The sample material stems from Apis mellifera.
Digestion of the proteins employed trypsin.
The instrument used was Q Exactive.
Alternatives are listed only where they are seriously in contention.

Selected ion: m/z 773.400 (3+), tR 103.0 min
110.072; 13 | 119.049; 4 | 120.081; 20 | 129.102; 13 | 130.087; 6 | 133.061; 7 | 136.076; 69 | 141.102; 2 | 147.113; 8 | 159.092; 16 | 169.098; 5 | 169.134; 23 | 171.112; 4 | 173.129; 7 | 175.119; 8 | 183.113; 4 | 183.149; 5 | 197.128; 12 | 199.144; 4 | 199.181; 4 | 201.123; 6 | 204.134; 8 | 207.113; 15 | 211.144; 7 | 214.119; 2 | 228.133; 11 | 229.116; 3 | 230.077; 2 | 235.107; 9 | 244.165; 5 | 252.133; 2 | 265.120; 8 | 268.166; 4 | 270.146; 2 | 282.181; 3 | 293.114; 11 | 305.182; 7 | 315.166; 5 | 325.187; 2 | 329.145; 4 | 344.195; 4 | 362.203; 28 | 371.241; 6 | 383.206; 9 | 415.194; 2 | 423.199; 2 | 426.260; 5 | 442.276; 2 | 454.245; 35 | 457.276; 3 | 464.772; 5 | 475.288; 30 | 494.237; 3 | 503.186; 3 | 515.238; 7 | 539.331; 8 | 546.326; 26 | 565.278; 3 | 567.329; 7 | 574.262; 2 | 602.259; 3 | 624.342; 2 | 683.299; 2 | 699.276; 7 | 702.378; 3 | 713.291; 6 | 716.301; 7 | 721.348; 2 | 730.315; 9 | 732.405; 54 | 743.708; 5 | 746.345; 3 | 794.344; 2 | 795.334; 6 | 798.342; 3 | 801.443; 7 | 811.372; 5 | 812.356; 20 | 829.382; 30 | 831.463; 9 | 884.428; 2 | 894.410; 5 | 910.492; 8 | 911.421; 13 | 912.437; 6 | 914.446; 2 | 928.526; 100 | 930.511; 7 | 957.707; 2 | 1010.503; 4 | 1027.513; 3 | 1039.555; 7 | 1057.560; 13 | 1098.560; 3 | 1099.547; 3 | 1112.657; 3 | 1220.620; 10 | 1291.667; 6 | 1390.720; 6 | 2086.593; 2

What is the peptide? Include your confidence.
INSWDNVVVAYEPVWAIGTGK, confident, 99%

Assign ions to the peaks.
147.113 [y1], 204.134 [y2], 305.182 [y3], 362.203 [y4], 475.288 [y5], 546.326 [y6], 732.405 [y7], 831.463 [y8], 928.526 [y9], 464.772 [y9^2+], 1057.560 [y10], 1220.620 [y11], 1291.667 [y12], 1390.720 [y13], 228.133 [b2], 315.166 [b3], 730.315 [b6], 829.382 [b7], 1027.513 [b9], 1098.560 [b10], 129.102 [y1-18], 130.087 [y1-17], 344.195 [y4-18], 457.276 [y5-18], 1039.555 [y10-18], 713.291 [b6-17], 811.372 [b7-18], 812.356 [b7-17], 911.421 [b8-17], 1010.503 [b9-17], 169.134 [internal-PV-28], 171.112 [internal-VA], 197.128 [internal-PV], 199.144 [internal-VV], 207.113 [internal-AY-28], 214.119 [internal-NV], 230.077 [internal-DN], 235.107 [internal-AY], 265.120 [internal-YE-28], 293.114 [internal-YE], 329.145 [internal-DNV], 383.206 [internal-PVW], 454.245 [internal-PVWA], 503.186 [internal-NSWD], 567.329 [internal-PVWAI], 136.076 [immonium Y], 159.092 [immonium W]

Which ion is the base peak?
Identity of m/z 928.526: y9 - the last 9 residues (PVWAIGTGK), charge 1+.

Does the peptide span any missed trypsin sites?
Missed cleavages: none.